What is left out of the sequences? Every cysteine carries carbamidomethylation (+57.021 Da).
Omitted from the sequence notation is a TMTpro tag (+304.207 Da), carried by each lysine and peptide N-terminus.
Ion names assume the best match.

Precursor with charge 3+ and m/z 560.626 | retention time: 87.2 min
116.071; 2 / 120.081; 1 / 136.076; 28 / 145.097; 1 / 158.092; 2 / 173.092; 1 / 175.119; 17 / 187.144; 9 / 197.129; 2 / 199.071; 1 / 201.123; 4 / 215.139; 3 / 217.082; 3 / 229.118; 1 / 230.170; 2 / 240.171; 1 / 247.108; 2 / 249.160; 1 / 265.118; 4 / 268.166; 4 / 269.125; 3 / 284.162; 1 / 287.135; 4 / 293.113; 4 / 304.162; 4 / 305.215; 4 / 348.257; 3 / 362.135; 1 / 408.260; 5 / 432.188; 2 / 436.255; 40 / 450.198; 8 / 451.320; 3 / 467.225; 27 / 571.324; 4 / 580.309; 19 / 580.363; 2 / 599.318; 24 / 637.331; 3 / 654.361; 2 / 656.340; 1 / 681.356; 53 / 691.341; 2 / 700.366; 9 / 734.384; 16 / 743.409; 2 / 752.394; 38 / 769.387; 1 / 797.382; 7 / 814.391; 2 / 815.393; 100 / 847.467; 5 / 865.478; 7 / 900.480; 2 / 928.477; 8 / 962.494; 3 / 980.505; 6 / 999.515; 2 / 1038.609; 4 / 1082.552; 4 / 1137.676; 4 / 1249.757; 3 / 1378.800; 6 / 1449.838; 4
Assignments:
815.393  b4+
681.356  y5+
436.255  b1+
752.394  y6+
136.076  Imm-Y
467.225  y3+
599.318  b2+
580.309  y4+
175.119  y1+
734.384  y6-H2O+
700.366  b3+
187.144  internal-TI-CO
928.477  b5+
450.198  y3-NH3+
865.478  y7+
797.382  b4-H2O+
980.505  y8+
408.260  a1+
847.467  y7-H2O+
305.215  whole tag
293.113  internal-YE
201.123  internal-DL-CO
287.135  y2-NH3+
1082.552  b7-H2O+
571.324  a2+
304.162  y2+
265.118  internal-YT
217.082  internal-TD
962.494  y8-H2O+
215.139  internal-TI
999.515  b6+
158.092  y1-NH3+
247.108  internal-YT-H2O
197.129  internal-TI-H2O
900.480  a5+
173.092  internal-AT
145.097  internal-AT-CO
229.118  internal-DL
199.071  internal-TD-H2O
Top hit: MYTDLATIYER 0.99
Molecular formula: C69[13C]7H119N15[15N]2O23S; Explained intensity: 89%; Cleavages seen: 10 of 10; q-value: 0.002; Cleavage: one end was not made by the enzyme; Residues the ladder does not order: none

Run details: Derived from Rattus norvegicus. The proteins were cleaved with trypsin. Acquisition instrument: Q Exactive HF.